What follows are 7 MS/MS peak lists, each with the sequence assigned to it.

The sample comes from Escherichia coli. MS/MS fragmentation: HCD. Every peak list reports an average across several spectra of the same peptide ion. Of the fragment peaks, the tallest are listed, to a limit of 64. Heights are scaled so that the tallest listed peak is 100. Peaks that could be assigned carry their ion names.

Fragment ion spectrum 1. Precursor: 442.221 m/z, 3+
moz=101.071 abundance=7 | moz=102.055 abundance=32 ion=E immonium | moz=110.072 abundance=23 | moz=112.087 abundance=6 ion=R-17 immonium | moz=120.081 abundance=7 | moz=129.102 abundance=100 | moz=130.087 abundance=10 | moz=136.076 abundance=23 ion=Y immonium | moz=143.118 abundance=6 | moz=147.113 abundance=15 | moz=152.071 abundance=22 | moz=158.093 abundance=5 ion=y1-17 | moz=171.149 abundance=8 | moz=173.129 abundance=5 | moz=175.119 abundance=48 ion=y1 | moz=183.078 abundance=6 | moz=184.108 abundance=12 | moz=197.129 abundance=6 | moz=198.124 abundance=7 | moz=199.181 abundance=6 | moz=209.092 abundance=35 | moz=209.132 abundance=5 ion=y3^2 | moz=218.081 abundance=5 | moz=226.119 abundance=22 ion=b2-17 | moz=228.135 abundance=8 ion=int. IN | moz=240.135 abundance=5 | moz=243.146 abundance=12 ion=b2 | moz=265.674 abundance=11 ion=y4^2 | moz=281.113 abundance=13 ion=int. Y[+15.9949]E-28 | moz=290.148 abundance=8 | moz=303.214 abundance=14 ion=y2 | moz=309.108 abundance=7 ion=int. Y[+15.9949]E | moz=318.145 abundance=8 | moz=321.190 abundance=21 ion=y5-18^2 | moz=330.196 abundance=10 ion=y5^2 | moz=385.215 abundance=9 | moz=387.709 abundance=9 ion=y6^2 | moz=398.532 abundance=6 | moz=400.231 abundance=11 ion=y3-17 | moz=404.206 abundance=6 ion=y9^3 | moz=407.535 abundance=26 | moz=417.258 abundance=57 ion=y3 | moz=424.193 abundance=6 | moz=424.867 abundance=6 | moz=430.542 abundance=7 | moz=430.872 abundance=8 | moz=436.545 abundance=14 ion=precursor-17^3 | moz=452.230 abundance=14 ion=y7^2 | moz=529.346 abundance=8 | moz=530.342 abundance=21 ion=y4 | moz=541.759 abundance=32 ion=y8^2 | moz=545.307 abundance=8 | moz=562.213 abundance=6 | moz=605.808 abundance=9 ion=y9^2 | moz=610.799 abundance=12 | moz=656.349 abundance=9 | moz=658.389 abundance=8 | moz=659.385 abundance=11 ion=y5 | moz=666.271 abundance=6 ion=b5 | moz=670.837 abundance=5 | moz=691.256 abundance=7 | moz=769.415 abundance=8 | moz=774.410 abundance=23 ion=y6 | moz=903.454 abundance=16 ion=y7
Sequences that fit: {"NKY[+15.9949]EDEINKR": "very strong, 99%"}
Modifications: oxidation on Y3
Elemental formula: C55H89N17O21
Share of listed intensity explained: 51%

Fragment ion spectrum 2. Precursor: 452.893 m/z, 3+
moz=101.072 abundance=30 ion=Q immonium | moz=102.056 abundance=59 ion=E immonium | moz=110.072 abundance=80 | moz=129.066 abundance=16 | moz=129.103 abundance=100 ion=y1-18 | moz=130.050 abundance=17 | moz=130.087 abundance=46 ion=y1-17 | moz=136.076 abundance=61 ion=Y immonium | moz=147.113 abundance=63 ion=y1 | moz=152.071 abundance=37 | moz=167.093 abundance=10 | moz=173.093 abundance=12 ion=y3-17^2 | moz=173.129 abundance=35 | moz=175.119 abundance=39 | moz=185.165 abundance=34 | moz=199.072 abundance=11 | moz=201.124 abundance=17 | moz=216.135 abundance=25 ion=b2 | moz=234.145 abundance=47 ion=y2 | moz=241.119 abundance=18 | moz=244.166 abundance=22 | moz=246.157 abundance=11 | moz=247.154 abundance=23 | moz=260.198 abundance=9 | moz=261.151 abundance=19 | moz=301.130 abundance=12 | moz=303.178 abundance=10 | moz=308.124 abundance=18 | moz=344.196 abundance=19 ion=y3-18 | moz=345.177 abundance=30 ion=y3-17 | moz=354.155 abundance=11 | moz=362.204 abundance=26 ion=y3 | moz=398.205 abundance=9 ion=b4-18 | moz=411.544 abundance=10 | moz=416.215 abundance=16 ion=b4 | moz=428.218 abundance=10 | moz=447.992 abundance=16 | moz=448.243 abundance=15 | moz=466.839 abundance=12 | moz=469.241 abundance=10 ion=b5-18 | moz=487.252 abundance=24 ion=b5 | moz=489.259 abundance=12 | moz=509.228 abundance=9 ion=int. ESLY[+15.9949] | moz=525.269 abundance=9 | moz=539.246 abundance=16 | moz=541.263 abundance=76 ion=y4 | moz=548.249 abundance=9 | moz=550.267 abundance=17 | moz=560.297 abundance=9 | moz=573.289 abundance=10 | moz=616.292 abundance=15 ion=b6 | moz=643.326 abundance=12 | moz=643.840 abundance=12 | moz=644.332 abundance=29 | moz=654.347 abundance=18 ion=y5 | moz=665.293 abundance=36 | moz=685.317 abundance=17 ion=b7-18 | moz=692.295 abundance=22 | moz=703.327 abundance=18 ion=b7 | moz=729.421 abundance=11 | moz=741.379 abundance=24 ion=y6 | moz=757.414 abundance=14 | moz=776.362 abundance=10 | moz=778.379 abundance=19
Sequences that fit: {"SKAEAESLY[+15.9949]QSK": "very strong, 99%"}
Modifications: oxidation on Y9
Elemental formula: C57H93N15O23
Share of listed intensity explained: 50%

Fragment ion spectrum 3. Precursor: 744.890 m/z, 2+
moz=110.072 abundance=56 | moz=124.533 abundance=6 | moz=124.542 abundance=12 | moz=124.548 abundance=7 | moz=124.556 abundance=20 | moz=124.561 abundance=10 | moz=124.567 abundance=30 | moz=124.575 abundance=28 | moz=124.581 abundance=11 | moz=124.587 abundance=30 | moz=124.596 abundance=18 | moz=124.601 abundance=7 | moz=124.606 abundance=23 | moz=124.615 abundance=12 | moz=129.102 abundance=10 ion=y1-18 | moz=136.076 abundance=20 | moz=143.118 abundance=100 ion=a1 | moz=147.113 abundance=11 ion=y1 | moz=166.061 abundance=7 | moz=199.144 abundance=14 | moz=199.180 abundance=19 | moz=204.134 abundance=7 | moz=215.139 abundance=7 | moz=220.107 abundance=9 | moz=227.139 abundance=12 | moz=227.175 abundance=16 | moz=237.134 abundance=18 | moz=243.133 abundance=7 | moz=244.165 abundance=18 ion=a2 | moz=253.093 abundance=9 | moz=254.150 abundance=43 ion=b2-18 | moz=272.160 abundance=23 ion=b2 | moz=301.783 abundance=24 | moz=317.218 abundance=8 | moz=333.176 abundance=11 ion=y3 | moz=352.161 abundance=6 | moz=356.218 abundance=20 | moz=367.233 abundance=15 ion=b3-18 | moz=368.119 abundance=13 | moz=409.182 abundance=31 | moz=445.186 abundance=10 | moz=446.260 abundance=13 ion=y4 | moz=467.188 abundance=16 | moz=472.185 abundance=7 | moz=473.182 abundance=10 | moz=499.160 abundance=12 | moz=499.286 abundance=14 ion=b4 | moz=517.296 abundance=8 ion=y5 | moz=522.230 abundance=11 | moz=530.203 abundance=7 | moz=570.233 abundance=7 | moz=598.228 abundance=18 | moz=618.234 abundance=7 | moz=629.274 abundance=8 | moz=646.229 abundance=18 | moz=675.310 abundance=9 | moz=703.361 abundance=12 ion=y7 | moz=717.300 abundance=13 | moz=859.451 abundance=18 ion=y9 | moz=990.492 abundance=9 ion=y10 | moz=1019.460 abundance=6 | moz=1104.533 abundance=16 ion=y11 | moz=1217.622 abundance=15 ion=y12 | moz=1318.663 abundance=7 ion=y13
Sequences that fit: {"[+57.0215]-ITLNMGVGEAIADK": "very strong, 99%"}
Modifications: carbamidomethylation on the N-terminus
Elemental formula: C63H109N17O22S
Share of listed intensity explained: 34%

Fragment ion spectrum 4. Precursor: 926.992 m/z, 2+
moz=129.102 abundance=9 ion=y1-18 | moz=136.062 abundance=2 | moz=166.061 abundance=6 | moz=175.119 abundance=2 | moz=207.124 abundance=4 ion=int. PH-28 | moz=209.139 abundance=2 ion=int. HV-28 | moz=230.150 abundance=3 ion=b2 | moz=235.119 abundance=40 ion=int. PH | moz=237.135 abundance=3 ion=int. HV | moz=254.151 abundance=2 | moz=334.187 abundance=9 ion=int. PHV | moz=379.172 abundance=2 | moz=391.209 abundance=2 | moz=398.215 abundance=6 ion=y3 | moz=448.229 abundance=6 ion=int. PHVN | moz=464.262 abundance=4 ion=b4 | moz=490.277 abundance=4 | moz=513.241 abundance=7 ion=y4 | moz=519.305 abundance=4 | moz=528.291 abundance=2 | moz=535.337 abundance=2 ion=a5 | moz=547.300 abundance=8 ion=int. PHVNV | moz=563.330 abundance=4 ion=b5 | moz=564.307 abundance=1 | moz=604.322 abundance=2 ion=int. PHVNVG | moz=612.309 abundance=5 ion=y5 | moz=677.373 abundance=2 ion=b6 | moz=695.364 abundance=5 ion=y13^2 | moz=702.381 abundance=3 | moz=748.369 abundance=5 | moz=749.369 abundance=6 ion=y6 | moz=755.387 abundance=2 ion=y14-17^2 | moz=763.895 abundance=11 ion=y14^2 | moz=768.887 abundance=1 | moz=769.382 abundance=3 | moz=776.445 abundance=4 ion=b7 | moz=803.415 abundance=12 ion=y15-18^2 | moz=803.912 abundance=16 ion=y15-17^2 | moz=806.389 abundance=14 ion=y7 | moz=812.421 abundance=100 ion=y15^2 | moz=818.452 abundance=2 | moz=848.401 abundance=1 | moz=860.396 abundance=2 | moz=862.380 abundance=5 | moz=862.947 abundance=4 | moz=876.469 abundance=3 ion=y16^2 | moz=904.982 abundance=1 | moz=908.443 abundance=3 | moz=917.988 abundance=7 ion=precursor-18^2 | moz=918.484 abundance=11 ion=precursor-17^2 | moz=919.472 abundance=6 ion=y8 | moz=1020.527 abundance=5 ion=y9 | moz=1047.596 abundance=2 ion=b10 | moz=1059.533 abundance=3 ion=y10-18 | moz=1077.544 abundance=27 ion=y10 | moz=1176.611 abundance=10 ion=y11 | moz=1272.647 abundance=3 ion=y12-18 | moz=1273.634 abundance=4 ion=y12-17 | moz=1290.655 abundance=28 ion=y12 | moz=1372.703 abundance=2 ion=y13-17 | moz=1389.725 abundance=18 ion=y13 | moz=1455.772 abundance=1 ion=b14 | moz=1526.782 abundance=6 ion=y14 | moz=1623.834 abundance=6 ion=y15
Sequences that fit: {"TKPHVNVGTIGHVDH[+57.0215]GK": "very strong, 99%"}
Modifications: carbamidomethylation on H15
Elemental formula: C80H129N27O24
Share of listed intensity explained: 88%

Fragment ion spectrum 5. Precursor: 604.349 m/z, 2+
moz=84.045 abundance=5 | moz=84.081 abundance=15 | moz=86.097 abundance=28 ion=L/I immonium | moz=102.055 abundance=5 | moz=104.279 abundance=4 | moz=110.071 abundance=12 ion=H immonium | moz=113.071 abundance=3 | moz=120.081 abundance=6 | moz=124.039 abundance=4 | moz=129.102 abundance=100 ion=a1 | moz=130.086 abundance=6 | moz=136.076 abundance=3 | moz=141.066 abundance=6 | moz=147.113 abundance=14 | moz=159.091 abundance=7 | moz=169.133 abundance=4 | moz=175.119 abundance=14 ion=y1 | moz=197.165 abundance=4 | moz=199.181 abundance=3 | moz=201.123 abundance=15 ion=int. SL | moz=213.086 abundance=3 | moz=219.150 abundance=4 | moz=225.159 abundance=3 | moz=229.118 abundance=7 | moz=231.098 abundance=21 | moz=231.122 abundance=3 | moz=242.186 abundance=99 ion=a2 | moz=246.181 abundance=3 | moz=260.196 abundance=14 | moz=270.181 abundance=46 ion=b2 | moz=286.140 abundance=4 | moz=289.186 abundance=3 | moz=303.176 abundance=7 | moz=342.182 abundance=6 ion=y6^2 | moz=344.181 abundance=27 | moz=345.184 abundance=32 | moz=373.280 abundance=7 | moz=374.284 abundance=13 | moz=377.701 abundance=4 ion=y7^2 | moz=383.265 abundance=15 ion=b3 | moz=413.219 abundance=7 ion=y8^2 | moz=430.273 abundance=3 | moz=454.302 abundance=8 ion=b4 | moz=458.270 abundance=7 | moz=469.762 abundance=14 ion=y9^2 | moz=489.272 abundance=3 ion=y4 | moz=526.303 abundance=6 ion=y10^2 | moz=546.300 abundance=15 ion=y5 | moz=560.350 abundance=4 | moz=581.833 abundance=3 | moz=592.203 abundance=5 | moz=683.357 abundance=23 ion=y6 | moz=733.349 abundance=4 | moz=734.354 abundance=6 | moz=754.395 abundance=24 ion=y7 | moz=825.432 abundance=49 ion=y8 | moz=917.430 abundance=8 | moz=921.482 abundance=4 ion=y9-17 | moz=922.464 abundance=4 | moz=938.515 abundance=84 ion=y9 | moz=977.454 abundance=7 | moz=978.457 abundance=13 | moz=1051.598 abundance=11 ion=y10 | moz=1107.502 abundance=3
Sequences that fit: {"[+57.0215]-VIIAAHGNSLR": "very strong, 99%"}
Modifications: carbamidomethylation on the N-terminus
Elemental formula: C52H90N18O15
Share of listed intensity explained: 66%

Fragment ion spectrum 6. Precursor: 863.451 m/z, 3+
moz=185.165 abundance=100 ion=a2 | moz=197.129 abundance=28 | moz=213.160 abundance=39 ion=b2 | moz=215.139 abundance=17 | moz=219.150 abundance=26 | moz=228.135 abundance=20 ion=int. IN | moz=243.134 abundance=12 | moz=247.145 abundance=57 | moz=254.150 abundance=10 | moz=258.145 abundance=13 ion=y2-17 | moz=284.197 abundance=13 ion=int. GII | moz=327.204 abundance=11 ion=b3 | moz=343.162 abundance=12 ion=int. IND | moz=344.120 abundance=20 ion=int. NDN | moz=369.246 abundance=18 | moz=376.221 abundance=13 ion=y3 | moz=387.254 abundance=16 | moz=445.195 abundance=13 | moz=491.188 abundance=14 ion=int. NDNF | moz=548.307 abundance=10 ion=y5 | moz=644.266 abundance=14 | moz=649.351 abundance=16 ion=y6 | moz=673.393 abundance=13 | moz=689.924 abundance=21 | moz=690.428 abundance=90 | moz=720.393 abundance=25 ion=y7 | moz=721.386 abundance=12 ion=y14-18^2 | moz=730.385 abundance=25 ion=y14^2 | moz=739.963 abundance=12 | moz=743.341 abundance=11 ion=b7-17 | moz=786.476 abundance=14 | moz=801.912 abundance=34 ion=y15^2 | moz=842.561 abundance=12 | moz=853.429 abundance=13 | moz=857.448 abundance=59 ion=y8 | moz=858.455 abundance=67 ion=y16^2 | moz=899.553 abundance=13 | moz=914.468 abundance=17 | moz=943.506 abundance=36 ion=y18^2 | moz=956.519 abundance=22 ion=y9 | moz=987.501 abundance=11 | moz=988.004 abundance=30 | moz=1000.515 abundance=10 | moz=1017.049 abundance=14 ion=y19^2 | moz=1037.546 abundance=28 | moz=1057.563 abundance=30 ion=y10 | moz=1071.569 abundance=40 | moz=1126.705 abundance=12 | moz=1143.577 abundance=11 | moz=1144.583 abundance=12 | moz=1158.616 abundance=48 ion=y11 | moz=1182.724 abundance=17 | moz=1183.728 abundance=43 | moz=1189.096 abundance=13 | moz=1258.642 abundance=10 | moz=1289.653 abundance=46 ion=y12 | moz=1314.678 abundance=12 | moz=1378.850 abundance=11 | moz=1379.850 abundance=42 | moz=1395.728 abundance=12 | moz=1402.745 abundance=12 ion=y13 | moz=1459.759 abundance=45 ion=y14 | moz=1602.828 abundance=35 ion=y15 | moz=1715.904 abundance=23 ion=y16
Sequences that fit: {"VINDNFGIIE[+14.0157]GLMTTVHATTATQK": "very strong, 99%"}
Modifications: methylation on E10
Elemental formula: C113H186N30O37S
Share of listed intensity explained: 53%

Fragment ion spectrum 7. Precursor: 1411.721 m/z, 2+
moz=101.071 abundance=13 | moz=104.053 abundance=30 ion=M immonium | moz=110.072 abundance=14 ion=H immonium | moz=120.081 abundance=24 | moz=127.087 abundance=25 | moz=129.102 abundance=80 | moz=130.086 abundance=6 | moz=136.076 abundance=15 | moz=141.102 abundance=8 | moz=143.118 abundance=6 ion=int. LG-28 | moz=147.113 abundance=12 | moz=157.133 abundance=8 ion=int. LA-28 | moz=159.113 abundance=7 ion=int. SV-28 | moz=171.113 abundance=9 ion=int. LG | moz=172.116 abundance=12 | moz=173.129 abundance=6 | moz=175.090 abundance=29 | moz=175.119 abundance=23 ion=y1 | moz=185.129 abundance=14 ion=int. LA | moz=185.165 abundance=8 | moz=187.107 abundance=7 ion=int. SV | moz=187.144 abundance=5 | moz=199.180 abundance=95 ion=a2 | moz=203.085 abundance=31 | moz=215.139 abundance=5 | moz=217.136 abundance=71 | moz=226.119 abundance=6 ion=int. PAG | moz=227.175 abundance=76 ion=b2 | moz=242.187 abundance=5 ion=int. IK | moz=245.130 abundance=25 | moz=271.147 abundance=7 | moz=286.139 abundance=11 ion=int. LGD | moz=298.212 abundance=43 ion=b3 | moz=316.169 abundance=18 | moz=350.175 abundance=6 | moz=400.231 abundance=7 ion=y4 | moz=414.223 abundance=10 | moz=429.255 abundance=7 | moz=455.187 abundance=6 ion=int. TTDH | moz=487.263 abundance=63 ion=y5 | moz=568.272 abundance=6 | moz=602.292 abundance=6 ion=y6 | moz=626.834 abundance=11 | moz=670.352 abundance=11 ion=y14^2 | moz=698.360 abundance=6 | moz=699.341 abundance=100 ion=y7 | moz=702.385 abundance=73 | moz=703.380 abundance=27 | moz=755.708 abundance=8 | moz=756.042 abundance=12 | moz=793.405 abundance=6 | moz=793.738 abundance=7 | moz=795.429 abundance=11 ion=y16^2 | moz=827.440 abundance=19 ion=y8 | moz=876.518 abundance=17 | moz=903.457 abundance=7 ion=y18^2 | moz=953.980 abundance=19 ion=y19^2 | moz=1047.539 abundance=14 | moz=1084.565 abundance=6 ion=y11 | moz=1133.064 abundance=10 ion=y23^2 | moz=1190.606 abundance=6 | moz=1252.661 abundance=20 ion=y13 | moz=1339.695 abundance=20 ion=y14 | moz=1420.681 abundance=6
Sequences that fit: {"ILAM[+15.9949]LGDSVTTDHISPAGSIKPDSPAGR": "very strong, 99%"}
Modifications: oxidation on M4
Elemental formula: C120H200N34O42S
Share of listed intensity explained: 51%